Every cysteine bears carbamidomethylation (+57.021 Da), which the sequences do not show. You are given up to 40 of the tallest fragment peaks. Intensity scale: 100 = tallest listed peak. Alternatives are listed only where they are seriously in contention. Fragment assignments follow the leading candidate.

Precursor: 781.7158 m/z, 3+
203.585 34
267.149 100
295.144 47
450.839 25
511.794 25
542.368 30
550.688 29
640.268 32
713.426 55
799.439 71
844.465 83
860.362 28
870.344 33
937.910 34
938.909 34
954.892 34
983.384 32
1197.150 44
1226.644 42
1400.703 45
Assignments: -
Candidate: not identified

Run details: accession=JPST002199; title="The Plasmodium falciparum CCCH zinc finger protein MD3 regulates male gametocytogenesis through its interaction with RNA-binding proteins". Sample conditions: organism: Plasmodium falciparum. Cleavage enzyme: trypsin. Peptide fragmentation: HCD.